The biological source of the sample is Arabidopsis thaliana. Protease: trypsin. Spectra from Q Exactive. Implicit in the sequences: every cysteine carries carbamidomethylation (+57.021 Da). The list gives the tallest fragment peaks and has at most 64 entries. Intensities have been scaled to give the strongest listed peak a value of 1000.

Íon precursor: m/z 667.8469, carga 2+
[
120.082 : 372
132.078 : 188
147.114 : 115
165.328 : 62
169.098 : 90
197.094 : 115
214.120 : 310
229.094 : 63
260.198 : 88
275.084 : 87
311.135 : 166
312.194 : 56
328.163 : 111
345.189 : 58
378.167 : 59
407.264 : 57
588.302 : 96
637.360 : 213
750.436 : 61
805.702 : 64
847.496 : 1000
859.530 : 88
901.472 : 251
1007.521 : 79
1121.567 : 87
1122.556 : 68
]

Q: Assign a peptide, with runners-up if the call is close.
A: VNNCPLTEFLK
Match confidence: high

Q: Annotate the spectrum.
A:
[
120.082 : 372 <imm. F>
132.078 : 188 <none>
147.114 : 115 <y(1)>
165.328 : 62 <none>
169.098 : 90 <none>
197.094 : 115 <b(2)-NH3>
214.120 : 310 <b(2)>
229.094 : 63 <int. NN>
260.198 : 88 <y(2)>
275.084 : 87 <int. NC>
311.135 : 166 <b(3)-NH3>
312.194 : 56 <int. PLT>
328.163 : 111 <b(3)>
345.189 : 58 <none>
378.167 : 59 <int. TEF>
407.264 : 57 <y(3)>
588.302 : 96 <int. PLTEF>
637.360 : 213 <y(5)>
750.436 : 61 <y(6)>
805.702 : 64 <none>
847.496 : 1000 <y(7)>
859.530 : 88 <none>
901.472 : 251 <none>
1007.521 : 79 <y(8)>
1121.567 : 87 <y(9)>
1122.556 : 68 <none>
]

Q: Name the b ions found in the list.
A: b2 and b3.